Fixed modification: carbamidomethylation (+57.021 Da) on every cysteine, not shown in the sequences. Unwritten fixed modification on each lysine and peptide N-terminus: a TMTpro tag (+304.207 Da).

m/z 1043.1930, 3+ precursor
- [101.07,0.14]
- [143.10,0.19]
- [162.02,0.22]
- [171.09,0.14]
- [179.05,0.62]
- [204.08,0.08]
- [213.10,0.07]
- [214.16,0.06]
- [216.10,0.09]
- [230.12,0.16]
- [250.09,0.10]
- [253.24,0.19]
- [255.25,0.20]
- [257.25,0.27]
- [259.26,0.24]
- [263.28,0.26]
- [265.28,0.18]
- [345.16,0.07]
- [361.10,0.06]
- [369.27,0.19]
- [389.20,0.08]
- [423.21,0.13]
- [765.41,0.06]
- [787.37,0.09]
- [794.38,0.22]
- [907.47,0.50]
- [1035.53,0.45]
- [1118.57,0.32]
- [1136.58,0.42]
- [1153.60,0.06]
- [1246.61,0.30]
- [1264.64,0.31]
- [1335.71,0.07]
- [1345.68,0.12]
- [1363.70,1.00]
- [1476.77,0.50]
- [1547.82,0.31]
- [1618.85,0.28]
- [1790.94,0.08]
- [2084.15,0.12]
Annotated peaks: 179.05 is y1 | 250.09 is y2 | 794.38 is b5 | 907.47 is b6 | 1035.53 is b7 | 1136.58 is b8 | 1264.64 is b9 | 1363.70 is b10 | 1476.77 is b11 | 1547.82 is b12 | 1618.85 is b13 | 1790.94 is b15 | 1118.57 is b8-H2O | 1246.61 is b9-H2O | 1345.68 is b10-H2O | 1335.71 is a10 | 230.12 is internal QT | 345.16 is internal CAL | 389.20 is internal LSTS
Top candidate: TEDSGLQTQVIAAATQCALSTSQLVAC - 0.90
Modified residues: only the fixed ones
Molecular formula: C123[13C]7H220N34[15N]2O48S2
Precursor mass error: +2.4 ppm
Share of listed intensity explained: 66%
Bond coverage: 12 of 26
Neutral mass: 3126.557 Da
Specificity: one end was not made by the enzyme
Residues the ladder does not order: T1-G5, A14-T15, Q16-V25

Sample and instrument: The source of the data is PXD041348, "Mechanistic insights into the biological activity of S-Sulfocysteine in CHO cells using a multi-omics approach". Sample from Cricetulus griseus. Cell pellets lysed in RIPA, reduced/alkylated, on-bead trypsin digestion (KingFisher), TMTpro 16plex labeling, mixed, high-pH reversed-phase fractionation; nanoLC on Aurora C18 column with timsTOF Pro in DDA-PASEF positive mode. Conditions of this sample: run type: fraction series; strain: CHO-K1 GS; material: cells; extract: tryptic peptides, high pH reversed-phase fraction; fraction: fraction 3. Peptides were generated by digestion with trypsin. Acquired on timsTOF Pro.